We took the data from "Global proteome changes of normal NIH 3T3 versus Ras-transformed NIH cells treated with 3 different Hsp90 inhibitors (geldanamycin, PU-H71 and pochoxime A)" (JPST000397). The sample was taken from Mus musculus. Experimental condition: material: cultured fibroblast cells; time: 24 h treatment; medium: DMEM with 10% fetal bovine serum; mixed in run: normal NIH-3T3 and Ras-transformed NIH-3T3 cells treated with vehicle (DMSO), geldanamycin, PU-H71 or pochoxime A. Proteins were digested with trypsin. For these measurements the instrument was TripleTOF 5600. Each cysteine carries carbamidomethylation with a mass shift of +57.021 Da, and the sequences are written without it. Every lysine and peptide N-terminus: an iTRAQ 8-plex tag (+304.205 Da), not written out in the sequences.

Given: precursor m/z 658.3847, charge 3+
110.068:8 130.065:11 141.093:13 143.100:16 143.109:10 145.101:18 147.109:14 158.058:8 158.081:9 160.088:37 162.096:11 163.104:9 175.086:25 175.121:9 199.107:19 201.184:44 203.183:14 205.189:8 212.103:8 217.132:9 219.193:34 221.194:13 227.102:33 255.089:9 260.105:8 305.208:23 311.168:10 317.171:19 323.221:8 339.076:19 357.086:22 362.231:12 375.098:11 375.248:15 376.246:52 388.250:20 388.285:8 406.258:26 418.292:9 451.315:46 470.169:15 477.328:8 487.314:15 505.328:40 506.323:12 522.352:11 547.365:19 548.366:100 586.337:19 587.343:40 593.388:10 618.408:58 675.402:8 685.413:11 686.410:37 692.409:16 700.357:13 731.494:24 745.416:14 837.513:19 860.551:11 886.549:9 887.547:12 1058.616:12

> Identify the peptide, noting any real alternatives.
APNVLASEPEIPK (prob. 0.99)

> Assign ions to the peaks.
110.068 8 none
130.065 11 none
141.093 13 none
143.100 16 none
143.109 10 none
145.101 18 none
147.109 14 none
158.058 8 none
158.081 9 none
160.088 37 none
162.096 11 none
163.104 9 none
175.086 25 none
175.121 9 none
199.107 19 none
201.184 44 none
203.183 14 none
205.189 8 none
212.103 8 none
217.132 9 none
219.193 34 none
221.194 13 none
227.102 33 none
255.089 9 none
260.105 8 none
305.208 23 whole tag
311.168 10 int(PNV)
317.171 19 none
323.221 8 none
339.076 19 none
357.086 22 none
362.231 12 none
375.098 11 none
375.248 15 none
376.246 52 b1
388.250 20 none
388.285 8 none
406.258 26 none
418.292 9 none
451.315 46 y1
470.169 15 none
477.328 8 none
487.314 15 none
505.328 40 none
506.323 12 none
522.352 11 none
547.365 19 none
548.366 100 y2
586.337 19 none
587.343 40 b3
593.388 10 none
618.408 58 none
675.402 8 none
685.413 11 none
686.410 37 b4
692.409 16 none
700.357 13 none
731.494 24 none
745.416 14 none
837.513 19 none
860.551 11 none
886.549 9 none
887.547 12 y5
1058.616 12 none

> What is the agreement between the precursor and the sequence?
The deviation from the calculated m/z of 658.3891 is -6.7 ppm.

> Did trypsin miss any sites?
No missed cleavages.